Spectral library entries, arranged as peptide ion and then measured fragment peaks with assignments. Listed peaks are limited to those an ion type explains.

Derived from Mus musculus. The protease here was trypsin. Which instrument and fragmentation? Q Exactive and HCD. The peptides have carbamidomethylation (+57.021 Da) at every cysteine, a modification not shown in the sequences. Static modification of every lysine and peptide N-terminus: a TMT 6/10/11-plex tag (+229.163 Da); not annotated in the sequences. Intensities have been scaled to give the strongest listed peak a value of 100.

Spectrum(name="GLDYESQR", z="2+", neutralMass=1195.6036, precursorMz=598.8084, peaks=[
    (101.071,6,"immonium Q"),
    (102.056,10,"immonium E"),
    (112.088,10,"immonium R-NH3"),
    (136.076,18,"immonium Y"),
    (157.109,4,"y1-H2O"),
    (158.093,15,"y1-NH3"),
    (175.119,62,"y1"),
    (198.087,2,"int SQ-H2O"),
    (216.098,12,"int SQ"),
    (230.171,57,"whole tag"),
    (259.197,7,"a1"),
    (265.118,4,"int YE-CO"),
    (286.151,6,"y2-NH3"),
    (287.192,25,"b1"),
    (293.113,2,"int YE"),
    (303.177,4,"y2"),
    (372.281,15,"a2"),
    (390.210,35,"y3"),
    (400.278,15,"b2"),
    (515.304,100,"b3"),
    (589.808,2,"prec-H2O++"),
    (650.371,5,"a4"),
    (664.307,2,"y5-H2O"),
    (665.289,2,"y5-NH3"),
    (678.367,28,"b4"),
    (682.317,53,"y5"),
    (779.414,14,"a5"),
    (797.341,5,"y6"),
    (807.410,27,"b5"),
    (866.448,3,"a6"),
    (876.429,6,"b6-H2O"),
    (894.448,7,"b6")
])
P(correct): 0.99

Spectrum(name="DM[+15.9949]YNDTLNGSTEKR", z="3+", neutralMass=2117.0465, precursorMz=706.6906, peaks=[
    (112.087,5,"immonium R-NH3"),
    (136.076,13,"immonium Y"),
    (158.092,6,"y1-NH3"),
    (175.119,41,"y1"),
    (230.171,61,"whole tag"),
    (266.692,42,"y2++"),
    (317.203,16,"a1"),
    (345.198,42,"b1"),
    (428.235,15,"b2-CH4SO"),
    (453.765,7,"y6++"),
    (492.233,5,"b2"),
    (502.276,7,"y7-NH3++"),
    (510.786,6,"y7++"),
    (515.352,5,"y2-NH3"),
    (532.377,14,"y2"),
    (567.328,9,"y8++"),
    (591.298,12,"b3-CH4SO"),
    (608.845,6,"y9-H2O++"),
    (609.343,7,"y9-NH3++"),
    (617.852,48,"y9++"),
    (675.362,5,"y10++"),
    (685.357,100,"prec-CH4SO+++"),
    (732.385,6,"y11++"),
    (805.405,4,"y12-NH3++"),
    (813.917,6,"y12++"),
    (820.367,46,"b5-CH4SO"),
    (884.366,6,"b5"),
    (889.494,5,"y6-NH3"),
    (906.521,10,"y6"),
    (921.416,11,"b6-CH4SO"),
    (1003.541,6,"y7-NH3"),
    (1020.565,11,"y7"),
    (1034.499,4,"b7-CH4SO")
])
P(correct): 0.99